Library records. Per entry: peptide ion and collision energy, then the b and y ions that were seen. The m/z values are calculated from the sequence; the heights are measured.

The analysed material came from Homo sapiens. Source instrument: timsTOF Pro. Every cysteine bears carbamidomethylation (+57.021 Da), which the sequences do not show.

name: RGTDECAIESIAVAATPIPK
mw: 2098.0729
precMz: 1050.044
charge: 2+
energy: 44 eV
peak_list:
  - {mz: 244.166, intensity: 57, assignment: "y2"}
  - {mz: 357.250, intensity: 41, assignment: "y3"}
  - {mz: 430.204, intensity: 44, assignment: "b4"}
  - {mz: 454.302, intensity: 100, assignment: "y4"}
  - {mz: 555.350, intensity: 15, assignment: "y5"}
  - {mz: 559.247, intensity: 87, assignment: "b5"}
  - {mz: 790.315, intensity: 37, assignment: "b7"}
  - {mz: 796.493, intensity: 43, assignment: "y8"}
  - {mz: 903.399, intensity: 15, assignment: "b8"}
  - {mz: 1232.558, intensity: 35, assignment: "b11"}
  - {mz: 1645.785, intensity: 15, assignment: "b16"}

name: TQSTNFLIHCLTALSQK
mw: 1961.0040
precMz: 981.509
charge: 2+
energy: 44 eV
peak_list:
  - {mz: 362.203, intensity: 100, assignment: "y3"}
  - {mz: 475.287, intensity: 72, assignment: "y4"}
  - {mz: 546.325, intensity: 72, assignment: "y5"}
  - {mz: 679.305, intensity: 38, assignment: "b6"}
  - {mz: 792.389, intensity: 44, assignment: "b7"}
  - {mz: 905.473, intensity: 84, assignment: "b8"}
  - {mz: 920.487, intensity: 36, assignment: "y8"}
  - {mz: 1057.546, intensity: 17, assignment: "y9"}
  - {mz: 1283.714, intensity: 42, assignment: "y11"}
  - {mz: 1416.694, intensity: 31, assignment: "b12"}

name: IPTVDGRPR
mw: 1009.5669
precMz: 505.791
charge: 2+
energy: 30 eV
peak_list:
  - {mz: 272.172, intensity: 100, assignment: "y2"}
  - {mz: 428.273, intensity: 36, assignment: "y3"}
  - {mz: 485.294, intensity: 55, assignment: "y4"}
  - {mz: 583.309, intensity: 87, assignment: "b6"}
  - {mz: 600.321, intensity: 74, assignment: "y5"}
  - {mz: 699.390, intensity: 83, assignment: "y6"}
  - {mz: 800.437, intensity: 53, assignment: "y7"}
  - {mz: 897.490, intensity: 73, assignment: "y8"}

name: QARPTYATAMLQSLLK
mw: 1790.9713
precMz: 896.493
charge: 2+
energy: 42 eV
peak_list:
  - {mz: 260.197, intensity: 100, assignment: "y2"}
  - {mz: 356.204, intensity: 61, assignment: "b3"}
  - {mz: 373.281, intensity: 62, assignment: "y3"}
  - {mz: 460.313, intensity: 43, assignment: "y4"}
  - {mz: 588.372, intensity: 61, assignment: "y5"}
  - {mz: 717.368, intensity: 37, assignment: "b6"}
  - {mz: 832.496, intensity: 24, assignment: "y7"}
  - {mz: 889.453, intensity: 27, assignment: "b8"}
  - {mz: 960.490, intensity: 57, assignment: "b9"}
  - {mz: 1075.618, intensity: 12, assignment: "y10"}
  - {mz: 1091.530, intensity: 45, assignment: "b10"}
  - {mz: 1204.614, intensity: 50, assignment: "b11"}
  - {mz: 1419.705, intensity: 27, assignment: "b13"}
  - {mz: 1436.782, intensity: 35, assignment: "y13"}

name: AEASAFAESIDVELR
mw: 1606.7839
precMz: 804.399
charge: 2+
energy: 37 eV
peak_list:
  - {mz: 516.314, intensity: 50, assignment: "y4"}
  - {mz: 631.341, intensity: 100, assignment: "y5"}
  - {mz: 648.299, intensity: 76, assignment: "b7"}
  - {mz: 744.425, intensity: 76, assignment: "y6"}
  - {mz: 831.457, intensity: 73, assignment: "y7"}
  - {mz: 864.373, intensity: 61, assignment: "b9"}
  - {mz: 977.457, intensity: 38, assignment: "b10"}
  - {mz: 1092.484, intensity: 16, assignment: "b11"}
  - {mz: 1336.674, intensity: 50, assignment: "y12"}

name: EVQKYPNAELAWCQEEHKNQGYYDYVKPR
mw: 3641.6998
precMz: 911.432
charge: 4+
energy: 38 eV
peak_list:
  - {mz: 272.172, intensity: 61, assignment: "y2"}
  - {mz: 331.703, intensity: 37, assignment: "y5++"}
  - {mz: 357.177, intensity: 37, assignment: "b3"}
  - {mz: 389.216, intensity: 56, assignment: "y6++"}
  - {mz: 400.267, intensity: 26, assignment: "y3"}
  - {mz: 470.748, intensity: 29, assignment: "y7++"}
  - {mz: 485.272, intensity: 49, assignment: "b4"}
  - {mz: 499.335, intensity: 36, assignment: "y4"}
  - {mz: 530.259, intensity: 49, assignment: "b9++"}
  - {mz: 552.280, intensity: 30, assignment: "y8++"}
  - {mz: 586.801, intensity: 78, assignment: "b10++"}
  - {mz: 622.320, intensity: 100, assignment: "b11++"}
  - {mz: 648.335, intensity: 67, assignment: "b5"}
  - {mz: 662.398, intensity: 52, assignment: "y5"}
  - {mz: 715.359, intensity: 26, assignment: "b12++"}
  - {mz: 777.425, intensity: 44, assignment: "y6"}
  - {mz: 834.418, intensity: 57, assignment: "y13++"}
  - {mz: 923.925, intensity: 11, assignment: "b15++"}
  - {mz: 930.468, intensity: 12, assignment: "b8"}
  - {mz: 940.489, intensity: 53, assignment: "y7"}
  - {mz: 1056.976, intensity: 56, assignment: "b17++"}
  - {mz: 1059.510, intensity: 39, assignment: "b9"}
  - {mz: 1107.505, intensity: 29, assignment: "y17++"}
  - {mz: 1172.595, intensity: 38, assignment: "b10"}
  - {mz: 1200.545, intensity: 82, assignment: "y18++"}
  - {mz: 1236.063, intensity: 41, assignment: "y19++"}
  - {mz: 1243.632, intensity: 50, assignment: "b11"}
  - {mz: 1357.127, intensity: 42, assignment: "y21++"}

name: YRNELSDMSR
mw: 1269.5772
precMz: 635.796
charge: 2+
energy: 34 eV
peak_list:
  - {mz: 320.172, intensity: 100, assignment: "b2"}
  - {mz: 393.191, intensity: 86, assignment: "y3"}
  - {mz: 508.218, intensity: 69, assignment: "y4"}
  - {mz: 563.257, intensity: 51, assignment: "b4"}
  - {mz: 595.250, intensity: 30, assignment: "y5"}
  - {mz: 676.341, intensity: 14, assignment: "b5"}
  - {mz: 708.334, intensity: 63, assignment: "y6"}
  - {mz: 763.373, intensity: 43, assignment: "b6"}
  - {mz: 837.377, intensity: 57, assignment: "y7"}
  - {mz: 878.400, intensity: 70, assignment: "b7"}
  - {mz: 951.420, intensity: 33, assignment: "y8"}
  - {mz: 1009.441, intensity: 26, assignment: "b8"}

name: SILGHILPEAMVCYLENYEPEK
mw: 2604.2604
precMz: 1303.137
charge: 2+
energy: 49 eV
peak_list:
  - {mz: 373.208, intensity: 100, assignment: "y3"}
  - {mz: 508.288, intensity: 46, assignment: "b5"}
  - {mz: 621.372, intensity: 46, assignment: "b6"}
  - {mz: 734.456, intensity: 92, assignment: "b7"}
  - {mz: 960.551, intensity: 19, assignment: "b9"}
  - {mz: 1344.578, intensity: 85, assignment: "y10"}

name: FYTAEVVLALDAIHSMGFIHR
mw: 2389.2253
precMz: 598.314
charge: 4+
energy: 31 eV
peak_list:
  - {mz: 311.139, intensity: 97, assignment: "b2"}
  - {mz: 312.178, intensity: 8, assignment: "y2"}
  - {mz: 412.187, intensity: 37, assignment: "b3"}
  - {mz: 424.216, intensity: 46, assignment: "y7++"}
  - {mz: 425.262, intensity: 9, assignment: "y3"}
  - {mz: 483.224, intensity: 38, assignment: "b4"}
  - {mz: 492.745, intensity: 81, assignment: "y8++"}
  - {mz: 549.287, intensity: 38, assignment: "y9++"}
  - {mz: 584.806, intensity: 36, assignment: "y10++"}
  - {mz: 612.266, intensity: 83, assignment: "b5"}
  - {mz: 629.352, intensity: 21, assignment: "y5"}
  - {mz: 642.319, intensity: 96, assignment: "y11++"}
  - {mz: 698.861, intensity: 27, assignment: "y12++"}
  - {mz: 711.335, intensity: 100, assignment: "b6"}
  - {mz: 734.380, intensity: 40, assignment: "y13++"}
  - {mz: 760.392, intensity: 85, assignment: "y6"}
  - {mz: 772.411, intensity: 9, assignment: "b14++"}
  - {mz: 790.922, intensity: 79, assignment: "y14++"}
  - {mz: 810.403, intensity: 34, assignment: "b7"}
  - {mz: 840.456, intensity: 21, assignment: "y15++"}
  - {mz: 847.424, intensity: 37, assignment: "y7"}
  - {mz: 881.448, intensity: 37, assignment: "b16++"}
  - {mz: 889.990, intensity: 58, assignment: "y16++"}
  - {mz: 954.512, intensity: 26, assignment: "y17++"}
  - {mz: 984.483, intensity: 69, assignment: "y8"}
  - {mz: 994.524, intensity: 19, assignment: "b9"}
  - {mz: 1097.567, intensity: 38, assignment: "y9"}
  - {mz: 1108.564, intensity: 40, assignment: "b20++"}
  - {mz: 1168.604, intensity: 37, assignment: "y10"}

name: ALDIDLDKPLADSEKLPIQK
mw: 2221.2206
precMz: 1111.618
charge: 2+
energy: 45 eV
peak_list:
  - {mz: 485.308, intensity: 100, assignment: "y4"}
  - {mz: 641.350, intensity: 63, assignment: "b6"}
  - {mz: 756.377, intensity: 39, assignment: "b7"}
  - {mz: 942.562, intensity: 58, assignment: "y8"}
  - {mz: 1466.858, intensity: 22, assignment: "y13"}

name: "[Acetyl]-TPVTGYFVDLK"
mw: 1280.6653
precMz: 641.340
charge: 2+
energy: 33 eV
peak_list:
  - {mz: 260.197, intensity: 100, assignment: "y2"}
  - {mz: 375.224, intensity: 50, assignment: "y3"}
  - {mz: 474.292, intensity: 39, assignment: "y4"}
  - {mz: 661.319, intensity: 56, assignment: "b6"}
  - {mz: 808.388, intensity: 28, assignment: "b7"}
  - {mz: 907.456, intensity: 34, assignment: "b8"}
  - {mz: 1022.483, intensity: 47, assignment: "b9"}
  - {mz: 1135.567, intensity: 24, assignment: "b10"}